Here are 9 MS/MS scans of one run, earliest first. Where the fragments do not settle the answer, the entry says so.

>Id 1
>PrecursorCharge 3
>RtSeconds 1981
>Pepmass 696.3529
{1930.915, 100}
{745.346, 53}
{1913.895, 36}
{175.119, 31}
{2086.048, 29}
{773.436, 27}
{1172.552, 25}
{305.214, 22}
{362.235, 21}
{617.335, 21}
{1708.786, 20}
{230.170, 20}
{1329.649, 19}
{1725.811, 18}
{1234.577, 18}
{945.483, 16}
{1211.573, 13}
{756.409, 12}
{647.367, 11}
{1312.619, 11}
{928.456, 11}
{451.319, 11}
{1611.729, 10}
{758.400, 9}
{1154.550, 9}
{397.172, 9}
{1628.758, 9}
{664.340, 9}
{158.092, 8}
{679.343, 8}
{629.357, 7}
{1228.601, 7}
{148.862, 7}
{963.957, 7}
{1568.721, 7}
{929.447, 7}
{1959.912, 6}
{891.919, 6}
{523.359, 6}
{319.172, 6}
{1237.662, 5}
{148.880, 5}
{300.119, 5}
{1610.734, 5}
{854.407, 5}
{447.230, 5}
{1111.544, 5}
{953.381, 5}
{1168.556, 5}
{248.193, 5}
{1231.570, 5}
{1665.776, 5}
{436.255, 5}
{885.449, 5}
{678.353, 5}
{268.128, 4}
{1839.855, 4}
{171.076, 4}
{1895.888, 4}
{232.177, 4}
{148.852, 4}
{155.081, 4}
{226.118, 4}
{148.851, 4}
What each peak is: 175.119 is y1, 319.172 is y3, 447.230 is y4, 617.335 is y6, 773.436 is y7, 945.483 is y9, 1228.601 is y12, 1329.649 is y13, 1628.758 is y16, 1725.811 is y17, 362.235 is b1, 629.357 is b4, 758.400 is b5, 158.092 is y1-NH3, 756.409 is y7-NH3, 928.456 is y9-NH3, 1154.550 is y11-NH3, 1211.573 is y12-NH3, 1312.619 is y13-NH3, 1611.729 is y16-NH3, 1708.786 is y17-NH3, 854.407 is y17-H2O^2, 1895.888 is b17-NH3, 268.128 is internal-PP[+15.9949]G, 300.119 is internal-P[+15.9949]GE, 397.172 is internal-PP[+15.9949]GE, 305.214 is intact tag
What it could be:
#1 [+304.2071]-GPP[+15.9949]GETGPEGDRGIQGSR	moderate, 70%

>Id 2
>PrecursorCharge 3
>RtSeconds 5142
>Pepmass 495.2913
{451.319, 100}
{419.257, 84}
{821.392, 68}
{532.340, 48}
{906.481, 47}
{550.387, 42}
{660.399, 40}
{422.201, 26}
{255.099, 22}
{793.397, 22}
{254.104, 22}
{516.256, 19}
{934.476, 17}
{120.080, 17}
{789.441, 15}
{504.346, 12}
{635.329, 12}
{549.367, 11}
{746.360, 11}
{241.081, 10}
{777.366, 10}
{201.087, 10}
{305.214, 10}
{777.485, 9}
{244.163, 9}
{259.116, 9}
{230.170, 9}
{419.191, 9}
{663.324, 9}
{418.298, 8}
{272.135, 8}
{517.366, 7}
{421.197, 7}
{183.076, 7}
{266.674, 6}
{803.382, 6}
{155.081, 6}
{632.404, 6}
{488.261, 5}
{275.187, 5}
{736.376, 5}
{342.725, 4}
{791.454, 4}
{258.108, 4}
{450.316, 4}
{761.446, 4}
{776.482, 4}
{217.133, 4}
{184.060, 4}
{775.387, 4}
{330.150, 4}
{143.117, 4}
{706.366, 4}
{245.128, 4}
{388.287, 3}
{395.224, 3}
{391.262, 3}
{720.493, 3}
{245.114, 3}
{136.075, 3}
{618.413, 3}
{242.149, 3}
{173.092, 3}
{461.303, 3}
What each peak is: 451.319 is y1, 550.387 is y2, 720.493 is y4, 272.135 is b2, 516.256 is b4, 663.324 is b5, 821.392 is b7, 934.476 is b8, 746.360 is b6-H2O, 803.382 is b7-H2O, 488.261 is a4, 635.329 is a5, 793.397 is a7, 906.481 is a8, 120.080 is imm(F), 305.214 is intact tag
What it could be:
#1 DRPFFTGLVK[+304.2071]	very high, 99%
Molecular formula: C64[13C]7H111N15[15N]2O17 | Cleavages seen: 7 of 9 | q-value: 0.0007 | Stretches of unproven order: D1-R2, P3-F4

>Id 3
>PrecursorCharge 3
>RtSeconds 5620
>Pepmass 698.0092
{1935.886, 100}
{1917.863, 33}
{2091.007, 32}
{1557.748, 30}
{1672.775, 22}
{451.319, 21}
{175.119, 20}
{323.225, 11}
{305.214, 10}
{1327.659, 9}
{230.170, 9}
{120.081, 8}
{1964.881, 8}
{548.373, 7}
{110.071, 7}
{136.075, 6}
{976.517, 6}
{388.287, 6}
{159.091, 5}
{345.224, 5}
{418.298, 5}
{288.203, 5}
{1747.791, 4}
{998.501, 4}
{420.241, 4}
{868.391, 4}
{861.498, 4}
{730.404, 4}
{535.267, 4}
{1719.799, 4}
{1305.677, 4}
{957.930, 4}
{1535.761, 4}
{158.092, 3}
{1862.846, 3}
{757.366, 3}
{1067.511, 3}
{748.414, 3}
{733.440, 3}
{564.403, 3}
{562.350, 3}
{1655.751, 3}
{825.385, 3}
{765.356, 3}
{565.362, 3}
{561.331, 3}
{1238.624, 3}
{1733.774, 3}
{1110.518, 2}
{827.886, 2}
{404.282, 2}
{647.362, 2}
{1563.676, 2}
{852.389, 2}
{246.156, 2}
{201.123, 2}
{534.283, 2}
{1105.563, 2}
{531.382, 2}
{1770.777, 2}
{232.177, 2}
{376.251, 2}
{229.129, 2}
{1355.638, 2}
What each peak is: none
What it could be: none found

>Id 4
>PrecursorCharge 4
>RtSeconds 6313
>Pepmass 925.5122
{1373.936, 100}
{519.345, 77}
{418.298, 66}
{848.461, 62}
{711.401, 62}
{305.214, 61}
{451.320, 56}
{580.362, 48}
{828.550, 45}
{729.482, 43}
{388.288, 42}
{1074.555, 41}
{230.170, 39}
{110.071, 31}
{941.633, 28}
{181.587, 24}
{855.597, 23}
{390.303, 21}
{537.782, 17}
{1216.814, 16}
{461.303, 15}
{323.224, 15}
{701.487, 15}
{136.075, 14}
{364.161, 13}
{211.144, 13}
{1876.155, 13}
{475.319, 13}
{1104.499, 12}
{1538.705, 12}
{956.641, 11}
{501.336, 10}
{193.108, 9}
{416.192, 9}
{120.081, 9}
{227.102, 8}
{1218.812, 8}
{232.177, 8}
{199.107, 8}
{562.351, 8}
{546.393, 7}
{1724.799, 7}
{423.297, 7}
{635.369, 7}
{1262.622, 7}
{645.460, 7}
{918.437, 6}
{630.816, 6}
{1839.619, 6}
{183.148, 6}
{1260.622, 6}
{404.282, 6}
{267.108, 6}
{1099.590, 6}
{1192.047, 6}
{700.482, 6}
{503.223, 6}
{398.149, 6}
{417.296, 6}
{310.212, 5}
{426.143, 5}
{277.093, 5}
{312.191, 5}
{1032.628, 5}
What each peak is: 451.320 is y1, 580.362 is y2, 711.401 is y3, 848.461 is y4, 1074.555 is y6, 537.782 is y6^2, 1260.622 is y8, 630.816 is y8^2, 1538.705 is y10, 1724.799 is y12, 418.298 is b1, 519.345 is b2, 729.482 is b4, 828.550 is b5, 941.633 is b6, 1373.936 is b7, 1876.155 is b12, 562.351 is y2-H2O, 501.336 is b2-H2O, 390.303 is a1, 701.487 is a4, 183.148 is internal-PL-CO, 199.107 is internal-TP, 211.144 is internal-PL, 227.102 is internal-EP, 267.108 is internal-EH, 310.212 is internal-PLV, 312.191 is internal-TPL, 364.161 is internal-PEH, 398.149 is internal-EHM, 416.192 is internal-PFGN, 423.297 is internal-PLVL, 503.223 is internal-PFGNS, 546.393 is internal-LK[+304.2071], 645.460 is internal-VLK[+304.2071], 855.597 is internal-PLVLK[+304.2071], 110.071 is imm(H), 120.081 is imm(F), 136.075 is imm(Y), 305.214 is intact tag
What it could be:
#1 [+304.2071]-LTPLVLK[+304.2071]PFGNSVSVYN[+0.9840]GEPEHMEK[+304.2071]	high, 90%
Molecular formula: C150[13C]21H271N33[15N]6O48S | Cleavages seen: 15 of 24 | Species: Mus musculus | Stretches of unproven order: P3-L4, P8-S12, S14-V15, Y16-N17, G18-E19, P20-E21

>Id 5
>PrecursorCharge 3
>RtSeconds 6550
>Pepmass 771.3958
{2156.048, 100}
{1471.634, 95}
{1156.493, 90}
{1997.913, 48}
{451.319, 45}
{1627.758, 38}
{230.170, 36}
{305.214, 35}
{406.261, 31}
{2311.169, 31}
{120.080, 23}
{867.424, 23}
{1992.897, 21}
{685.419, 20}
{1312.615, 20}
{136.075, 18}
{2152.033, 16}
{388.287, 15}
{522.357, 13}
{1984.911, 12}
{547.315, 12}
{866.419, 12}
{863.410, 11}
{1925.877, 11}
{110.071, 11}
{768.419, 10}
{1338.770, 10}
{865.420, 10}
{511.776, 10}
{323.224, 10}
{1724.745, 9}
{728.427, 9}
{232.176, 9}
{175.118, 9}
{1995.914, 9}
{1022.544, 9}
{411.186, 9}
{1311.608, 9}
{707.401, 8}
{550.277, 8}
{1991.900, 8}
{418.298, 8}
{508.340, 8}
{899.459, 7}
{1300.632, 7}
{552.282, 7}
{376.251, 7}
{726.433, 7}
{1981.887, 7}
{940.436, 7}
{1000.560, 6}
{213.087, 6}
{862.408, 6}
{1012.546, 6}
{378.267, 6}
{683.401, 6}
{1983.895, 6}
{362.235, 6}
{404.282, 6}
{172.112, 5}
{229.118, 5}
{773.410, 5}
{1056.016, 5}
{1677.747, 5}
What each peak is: 451.319 is y1, 522.357 is y2, 685.419 is y3, 1022.544 is y6, 511.776 is y6^2, 1300.632 is y8, 406.261 is b1, 768.419 is b5, 899.459 is b6, 1012.546 is b7, 1627.758 is b12, 866.419 is y12-NH3^2, 378.267 is a1, 120.080 is imm(F), 136.075 is imm(Y), 305.214 is intact tag
What it could be:
#1 [+304.2071]-TTGFGMIYDSLDYAK[+304.2071] with a sodium ion in place of a proton (+21.982 Da); the site is not settled	high, 90%
Species: Mus musculus

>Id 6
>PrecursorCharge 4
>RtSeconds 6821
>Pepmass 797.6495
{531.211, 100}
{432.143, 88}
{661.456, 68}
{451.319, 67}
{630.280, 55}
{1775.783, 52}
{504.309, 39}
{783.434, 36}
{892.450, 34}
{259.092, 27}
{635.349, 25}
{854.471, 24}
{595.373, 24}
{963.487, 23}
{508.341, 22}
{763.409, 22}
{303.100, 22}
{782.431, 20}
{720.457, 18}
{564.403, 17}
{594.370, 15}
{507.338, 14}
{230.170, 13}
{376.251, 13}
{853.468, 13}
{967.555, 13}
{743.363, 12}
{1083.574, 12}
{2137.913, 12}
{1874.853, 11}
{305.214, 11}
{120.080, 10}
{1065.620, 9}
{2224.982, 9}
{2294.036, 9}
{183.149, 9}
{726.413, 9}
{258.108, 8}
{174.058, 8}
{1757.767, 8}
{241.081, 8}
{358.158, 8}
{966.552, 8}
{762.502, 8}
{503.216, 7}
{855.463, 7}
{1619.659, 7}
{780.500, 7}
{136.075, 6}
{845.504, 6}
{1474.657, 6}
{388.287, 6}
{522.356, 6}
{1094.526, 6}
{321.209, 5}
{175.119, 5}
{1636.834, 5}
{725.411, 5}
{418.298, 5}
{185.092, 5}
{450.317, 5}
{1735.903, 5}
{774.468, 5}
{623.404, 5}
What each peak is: 451.319 is y1, 564.403 is y2, 661.456 is y3, 762.502 is y4, 376.251 is b1, 504.309 is b2, 635.349 is b3, 763.409 is b4, 892.450 is b5, 963.487 is b6, 1094.526 is b7, 1474.657 is b10, 1775.783 is b13, 1874.853 is b14, 1757.767 is b13-H2O, 120.080 is imm(F), 305.214 is intact tag
What it could be:
#1 [+304.2071]-AQMQEAMTQEVSDVFSDTTTPIK[+304.2071] and a sodium ion in place of a proton (+21.982 Da), position not fixed by the fragments	high, 90%
Species: Mus musculus

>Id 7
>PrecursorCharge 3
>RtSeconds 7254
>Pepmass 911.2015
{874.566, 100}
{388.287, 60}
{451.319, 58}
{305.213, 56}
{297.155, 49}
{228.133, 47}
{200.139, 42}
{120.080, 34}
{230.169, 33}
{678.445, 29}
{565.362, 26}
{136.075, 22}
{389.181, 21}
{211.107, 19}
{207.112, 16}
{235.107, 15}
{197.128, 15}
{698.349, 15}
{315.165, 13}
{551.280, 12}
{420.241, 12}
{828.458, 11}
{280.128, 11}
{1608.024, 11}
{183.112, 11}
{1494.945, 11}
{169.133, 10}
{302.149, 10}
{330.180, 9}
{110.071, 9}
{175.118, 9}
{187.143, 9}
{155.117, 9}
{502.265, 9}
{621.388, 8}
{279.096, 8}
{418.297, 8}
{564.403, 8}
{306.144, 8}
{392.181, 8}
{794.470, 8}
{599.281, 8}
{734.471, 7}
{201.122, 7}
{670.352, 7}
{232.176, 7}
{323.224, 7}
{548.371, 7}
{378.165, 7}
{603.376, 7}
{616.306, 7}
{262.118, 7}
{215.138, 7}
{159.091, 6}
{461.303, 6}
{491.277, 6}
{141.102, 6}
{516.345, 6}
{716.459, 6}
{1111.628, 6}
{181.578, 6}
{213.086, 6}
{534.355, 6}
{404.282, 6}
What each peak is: 451.319 is y1, 565.362 is y2, 678.445 is y3, 874.566 is y5, 1494.945 is y8, 1608.024 is y9, 228.133 is b2, 315.165 is b3, 211.107 is b2-NH3, 297.155 is b3-H2O, 616.306 is b6-H2O, 200.139 is a2, 169.133 is internal-PV-CO, 183.112 is internal-LS-H2O, 187.143 is internal-TI-CO, 197.128 is internal-PV, 201.122 is internal-LS, 207.112 is internal-SF-CO, 215.138 is internal-TI, 235.107 is internal-SF, 279.096 is internal-YD, 306.144 is internal-SFA, 378.165 is internal-YDV, 392.181 is internal-IYD, 516.345 is internal-TK[+304.2071]-H2O, 534.355 is internal-TK[+304.2071], 603.376 is internal-STK[+304.2071]-H2O, 621.388 is internal-STK[+304.2071], 734.471 is internal-LSTK[+304.2071], 120.080 is imm(F), 136.075 is imm(Y), 305.213 is intact tag
What it could be:
#1 NLSFATIYDVLSTK[+304.2071]PVLNK[+304.2071]	high, 90%
Molecular formula: C114[13C]14H209N25[15N]4O35 | Cleavages seen: 8 of 18 | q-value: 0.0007 | Species: Mus musculus | Stretches of unproven order: N1-L2, F4-V10, S12-K14, P15-V16

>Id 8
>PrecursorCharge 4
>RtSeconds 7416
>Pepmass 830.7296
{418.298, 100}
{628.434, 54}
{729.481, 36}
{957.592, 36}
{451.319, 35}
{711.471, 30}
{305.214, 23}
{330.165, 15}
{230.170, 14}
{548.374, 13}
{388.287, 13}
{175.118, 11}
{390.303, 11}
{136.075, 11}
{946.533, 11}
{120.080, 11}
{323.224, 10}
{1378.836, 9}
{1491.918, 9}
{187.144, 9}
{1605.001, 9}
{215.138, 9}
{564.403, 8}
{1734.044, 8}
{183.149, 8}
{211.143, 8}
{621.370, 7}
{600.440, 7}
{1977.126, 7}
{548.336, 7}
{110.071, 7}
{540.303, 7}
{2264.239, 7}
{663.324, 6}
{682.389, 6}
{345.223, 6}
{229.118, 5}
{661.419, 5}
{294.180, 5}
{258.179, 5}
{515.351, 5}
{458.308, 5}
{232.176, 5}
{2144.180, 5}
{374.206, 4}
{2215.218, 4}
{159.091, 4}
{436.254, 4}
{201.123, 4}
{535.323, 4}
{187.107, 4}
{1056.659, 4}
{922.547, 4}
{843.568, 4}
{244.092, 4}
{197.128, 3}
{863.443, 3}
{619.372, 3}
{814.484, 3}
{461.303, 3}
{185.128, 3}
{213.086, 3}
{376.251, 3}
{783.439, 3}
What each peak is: 175.118 is y1, 345.223 is y3, 458.308 is y4, 621.370 is y5, 946.533 is y8, 1378.836 is y9, 1491.918 is y10, 1605.001 is y11, 1734.044 is y12, 1977.126 is y14, 2264.239 is y17, 418.298 is b1, 515.351 is b2, 628.434 is b3, 729.481 is b4, 957.592 is b6, 1056.659 is b7, 814.484 is y7-NH3, 711.471 is b4-H2O, 390.303 is a1, 600.440 is a3, 183.149 is internal-PI-CO, 187.144 is internal-IT-CO, 197.128 is internal-IT-H2O, 201.123 is internal-LD-CO, 211.143 is internal-PI, 213.086 is internal-DP, 215.138 is internal-IT, 229.118 is internal-LD, 244.092 is internal-EN, 330.165 is internal-TLD, 374.206 is internal-PLY, 540.303 is internal-PITLD, 548.336 is internal-K[+304.2071]D, 661.419 is internal-LK[+304.2071]D, 136.075 is imm(Y), 305.214 is intact tag
What it could be:
#1 [+304.2071]-LPITLDVGTENEELLK[+304.2071]DPLYIGLR	very high, 99%
Molecular formula: C139[13C]14H253N31[15N]4O45 | Cleavages seen: 16 of 23 | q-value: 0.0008 | Species: Mus musculus | Stretches of unproven order: L5-D6, G8-E10, N11-E12, D17-L19, G22-L23

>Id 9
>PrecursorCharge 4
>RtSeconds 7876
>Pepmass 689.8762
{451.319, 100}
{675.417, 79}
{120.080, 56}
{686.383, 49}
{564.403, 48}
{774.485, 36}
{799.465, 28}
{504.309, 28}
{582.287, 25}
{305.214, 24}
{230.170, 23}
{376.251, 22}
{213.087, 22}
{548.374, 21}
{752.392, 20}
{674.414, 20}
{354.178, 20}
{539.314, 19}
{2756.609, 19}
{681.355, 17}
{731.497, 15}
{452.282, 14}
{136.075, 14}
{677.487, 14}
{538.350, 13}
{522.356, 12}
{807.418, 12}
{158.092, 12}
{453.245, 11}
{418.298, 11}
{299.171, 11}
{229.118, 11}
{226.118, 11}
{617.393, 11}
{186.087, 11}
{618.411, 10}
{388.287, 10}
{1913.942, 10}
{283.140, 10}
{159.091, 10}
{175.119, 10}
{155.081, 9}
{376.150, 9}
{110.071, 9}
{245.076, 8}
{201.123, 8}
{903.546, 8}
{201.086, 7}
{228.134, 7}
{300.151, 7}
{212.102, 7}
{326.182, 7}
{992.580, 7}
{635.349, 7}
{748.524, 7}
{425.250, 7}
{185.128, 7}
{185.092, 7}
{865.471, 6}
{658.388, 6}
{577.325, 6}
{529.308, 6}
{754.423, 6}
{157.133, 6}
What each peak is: 451.319 is y1, 564.403 is y2, 677.487 is y3, 748.524 is y4, 186.087 is b2, 299.171 is b3, 731.497 is y4-NH3, 158.092 is a2, 305.214 is intact tag
What it could be:
#1 NAIDDGC[+57.0215]VVPGAGAVEVALAEALIK[+304.2071]	high, 90%
Molecular formula: C114[13C]7H203N29[15N]2O39S | Cleavages seen: 6 of 24 | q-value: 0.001 | Species: Mus musculus | Stretches of unproven order: N1-A2, D4-E21

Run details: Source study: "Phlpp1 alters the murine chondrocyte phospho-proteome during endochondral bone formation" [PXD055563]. Sample: Mus musculus. Experimental condition: material: chondrocytes; extract: total protein (unenriched); fraction: 10. The peptides come from proteins digested with trypsin. For these measurements the instrument was Orbitrap Fusion Lumos.